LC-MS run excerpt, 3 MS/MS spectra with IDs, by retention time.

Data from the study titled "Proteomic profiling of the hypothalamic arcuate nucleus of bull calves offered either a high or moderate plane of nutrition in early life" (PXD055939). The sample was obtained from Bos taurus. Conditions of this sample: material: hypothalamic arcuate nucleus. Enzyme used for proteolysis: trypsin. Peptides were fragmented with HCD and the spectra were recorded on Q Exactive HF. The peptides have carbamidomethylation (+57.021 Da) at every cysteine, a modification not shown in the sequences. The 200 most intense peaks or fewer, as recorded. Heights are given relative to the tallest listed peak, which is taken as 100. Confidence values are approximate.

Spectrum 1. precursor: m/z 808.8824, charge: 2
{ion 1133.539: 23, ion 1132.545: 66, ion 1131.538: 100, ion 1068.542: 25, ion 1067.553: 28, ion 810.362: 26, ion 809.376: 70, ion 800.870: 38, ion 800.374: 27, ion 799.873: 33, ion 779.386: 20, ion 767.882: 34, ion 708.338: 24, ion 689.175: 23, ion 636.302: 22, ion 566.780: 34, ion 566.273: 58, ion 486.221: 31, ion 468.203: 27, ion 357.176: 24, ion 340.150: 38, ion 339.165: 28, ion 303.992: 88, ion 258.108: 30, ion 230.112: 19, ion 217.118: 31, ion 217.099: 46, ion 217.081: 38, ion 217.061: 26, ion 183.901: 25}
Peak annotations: 636.302 [y6+], 1131.538 [y11+], 566.273 [y11++], 258.108 [b2+ +QE], 357.176 [b3+ +V], 486.221 [b4+ +E], 1067.553 [y11-CH4SO+], 339.165 [b3-H2O+], 340.150 [b3-NH3+], 468.203 [b4-H2O+], 230.112 [a2+], 799.873 [precursor-H2O++], 566.780 [y11++ iso1], 800.374 [precursor-H2O++ iso1], 800.870 [precursor-H2O++ iso2], 1132.545 [y11+ iso1]
Top hit: QEVEPQQAAGTM(ox)SPK (0.90)
Elemental formula: C66H109N19O26S
Precursor error: -0.6 ppm
Order not shown by the fragments: Q1-E2, P5-A9, G10-K15

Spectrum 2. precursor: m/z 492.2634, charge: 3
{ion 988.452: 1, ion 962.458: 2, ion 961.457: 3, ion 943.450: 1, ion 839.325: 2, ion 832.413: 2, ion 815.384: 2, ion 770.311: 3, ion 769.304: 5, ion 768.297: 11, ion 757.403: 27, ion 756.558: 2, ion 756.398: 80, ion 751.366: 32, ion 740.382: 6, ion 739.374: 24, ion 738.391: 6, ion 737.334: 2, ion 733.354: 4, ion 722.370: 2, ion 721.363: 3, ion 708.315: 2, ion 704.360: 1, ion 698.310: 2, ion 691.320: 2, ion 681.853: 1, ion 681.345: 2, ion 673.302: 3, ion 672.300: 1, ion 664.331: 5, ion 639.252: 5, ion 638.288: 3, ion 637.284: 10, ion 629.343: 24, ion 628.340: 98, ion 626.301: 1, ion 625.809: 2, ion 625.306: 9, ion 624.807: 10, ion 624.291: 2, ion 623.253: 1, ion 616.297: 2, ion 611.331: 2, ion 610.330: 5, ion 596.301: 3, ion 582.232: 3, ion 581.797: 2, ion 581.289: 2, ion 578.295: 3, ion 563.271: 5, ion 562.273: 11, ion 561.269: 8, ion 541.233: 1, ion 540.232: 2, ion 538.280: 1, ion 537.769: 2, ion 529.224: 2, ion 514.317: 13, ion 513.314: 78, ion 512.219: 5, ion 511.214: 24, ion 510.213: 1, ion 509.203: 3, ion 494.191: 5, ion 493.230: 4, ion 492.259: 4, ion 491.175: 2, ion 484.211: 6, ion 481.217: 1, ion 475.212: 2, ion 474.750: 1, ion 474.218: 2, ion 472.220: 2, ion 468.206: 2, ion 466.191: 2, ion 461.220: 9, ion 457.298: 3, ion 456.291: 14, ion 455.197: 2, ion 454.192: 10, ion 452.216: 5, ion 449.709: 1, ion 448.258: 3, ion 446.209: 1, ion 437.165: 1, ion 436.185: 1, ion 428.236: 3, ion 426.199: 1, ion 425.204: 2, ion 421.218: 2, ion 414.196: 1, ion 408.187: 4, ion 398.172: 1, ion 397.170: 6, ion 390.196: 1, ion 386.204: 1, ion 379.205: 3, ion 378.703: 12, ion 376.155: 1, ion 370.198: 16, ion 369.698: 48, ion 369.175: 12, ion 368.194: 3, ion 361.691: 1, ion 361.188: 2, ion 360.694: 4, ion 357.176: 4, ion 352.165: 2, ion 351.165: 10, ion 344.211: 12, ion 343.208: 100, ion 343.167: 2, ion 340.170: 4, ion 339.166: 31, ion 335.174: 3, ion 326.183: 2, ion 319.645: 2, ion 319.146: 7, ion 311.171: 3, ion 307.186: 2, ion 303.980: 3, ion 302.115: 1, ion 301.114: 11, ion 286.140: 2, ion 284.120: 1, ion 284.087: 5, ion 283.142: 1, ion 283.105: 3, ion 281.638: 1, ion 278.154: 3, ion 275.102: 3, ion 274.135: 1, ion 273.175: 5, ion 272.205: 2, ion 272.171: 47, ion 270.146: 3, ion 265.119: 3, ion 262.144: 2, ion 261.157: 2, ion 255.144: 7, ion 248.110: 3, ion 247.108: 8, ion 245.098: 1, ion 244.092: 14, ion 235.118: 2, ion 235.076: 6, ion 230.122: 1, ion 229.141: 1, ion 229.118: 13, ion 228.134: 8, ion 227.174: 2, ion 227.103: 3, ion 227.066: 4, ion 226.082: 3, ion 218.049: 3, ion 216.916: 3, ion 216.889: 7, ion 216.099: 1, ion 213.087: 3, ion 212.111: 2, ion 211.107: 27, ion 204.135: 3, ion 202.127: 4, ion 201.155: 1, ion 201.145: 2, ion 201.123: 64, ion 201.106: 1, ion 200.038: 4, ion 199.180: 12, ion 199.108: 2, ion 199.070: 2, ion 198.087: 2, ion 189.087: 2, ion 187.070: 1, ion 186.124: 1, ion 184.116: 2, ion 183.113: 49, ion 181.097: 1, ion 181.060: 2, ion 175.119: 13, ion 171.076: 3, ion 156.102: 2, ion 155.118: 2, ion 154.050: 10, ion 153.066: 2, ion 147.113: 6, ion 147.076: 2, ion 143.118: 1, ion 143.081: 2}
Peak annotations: 175.119 [y1+ +R], 832.413 [y6+], 961.457 [y7+ +E], 537.769 [y8++ +L], 581.289 [y9++ +S], 624.807 [y10++ +S], 681.345 [y11++ +L], 227.174 [b2+ +LL], 815.384 [y6-NH3+], 943.450 [y7-H2O+], 616.297 [y10-NH3++], 199.180 [a2+], 492.259 [precursor+++], 625.306 [y10++ iso1], 625.809 [y10++ iso2], 681.853 [y11++ iso1], 962.458 [y7+ iso1]
Top hit: LLSSLEWLM(ox)PNR (0.85); or LLSSLEWLM(ox)NPR (0.05)
The peaks leave doubt about the order of one residue pair.
Elemental formula: C66H107N17O19S
Precursor error: +2.3 ppm
Order not shown by the fragments: W7-N11
Looks chimeric with: SM(ox)STDGLMK (2+), giving 147.113 [y1+], 235.076 [b2+], 278.154 [y2+], 448.258 [y4+], 664.331 [y6+], 751.366 [y7+], 839.325 [b8+]

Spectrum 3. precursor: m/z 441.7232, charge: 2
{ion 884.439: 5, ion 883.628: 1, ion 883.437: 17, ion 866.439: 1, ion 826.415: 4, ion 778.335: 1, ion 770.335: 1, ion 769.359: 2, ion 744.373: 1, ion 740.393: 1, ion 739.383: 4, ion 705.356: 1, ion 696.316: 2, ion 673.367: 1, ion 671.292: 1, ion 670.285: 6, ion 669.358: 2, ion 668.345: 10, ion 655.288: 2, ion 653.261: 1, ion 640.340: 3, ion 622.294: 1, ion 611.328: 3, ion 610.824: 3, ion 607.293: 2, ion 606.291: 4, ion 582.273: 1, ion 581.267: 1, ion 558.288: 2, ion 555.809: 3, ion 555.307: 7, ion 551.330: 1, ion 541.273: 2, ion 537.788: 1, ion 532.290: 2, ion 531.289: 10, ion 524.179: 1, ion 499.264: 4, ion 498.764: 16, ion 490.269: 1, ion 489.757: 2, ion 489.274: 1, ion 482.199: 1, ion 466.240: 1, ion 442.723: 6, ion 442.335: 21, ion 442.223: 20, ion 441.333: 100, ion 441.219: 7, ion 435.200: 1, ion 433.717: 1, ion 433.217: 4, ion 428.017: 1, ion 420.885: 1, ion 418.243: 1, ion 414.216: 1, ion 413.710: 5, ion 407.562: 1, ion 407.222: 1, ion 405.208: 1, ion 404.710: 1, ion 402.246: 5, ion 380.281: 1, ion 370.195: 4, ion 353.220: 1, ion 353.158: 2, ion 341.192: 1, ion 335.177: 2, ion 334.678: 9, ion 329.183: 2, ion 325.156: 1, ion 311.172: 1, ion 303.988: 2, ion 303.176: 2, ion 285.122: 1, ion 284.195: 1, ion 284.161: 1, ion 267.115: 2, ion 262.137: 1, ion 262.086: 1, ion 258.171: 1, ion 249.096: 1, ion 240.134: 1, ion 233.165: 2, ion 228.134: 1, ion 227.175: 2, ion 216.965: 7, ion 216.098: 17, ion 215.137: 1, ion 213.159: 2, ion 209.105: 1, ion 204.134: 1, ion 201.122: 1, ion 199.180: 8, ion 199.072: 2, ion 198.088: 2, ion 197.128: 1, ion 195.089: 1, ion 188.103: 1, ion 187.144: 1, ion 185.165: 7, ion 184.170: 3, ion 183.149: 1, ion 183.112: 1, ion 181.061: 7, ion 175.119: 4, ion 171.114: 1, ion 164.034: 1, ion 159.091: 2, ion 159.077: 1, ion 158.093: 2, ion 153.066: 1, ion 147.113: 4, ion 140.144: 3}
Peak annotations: 147.113 [y1+ +K], 262.137 [y2+ +D], 670.285 [y5+ +NM(ox)F], 769.359 [y6+ +V], 213.159 [b2+ +LV], 606.291 [y5-CH4SO+], 653.261 [y5-NH3+], 705.356 [y6-CH4SO+], 185.165 [a2+], 433.217 [precursor-NH3++], 433.717 [precursor-NH3++ iso1], 607.293 [y5-CH4SO+ iso1], 671.292 [y5+ iso1]
Top hit: LVNM(ox)FDK (0.90)
Elemental formula: C39H63N9O12S
Precursor error: +0.2 ppm
Order not shown by the fragments: N3-F5
Looks chimeric with: SQLLGSAHEVQR (3+), giving 175.119 [y1+], 216.098 [b2+], 303.176 [y2+], 329.183 [b3+], 402.246 [y3+], 531.289 [y4+], 668.345 [y5+], 739.383 [y6+], 826.415 [y7+], 883.437 [y8+]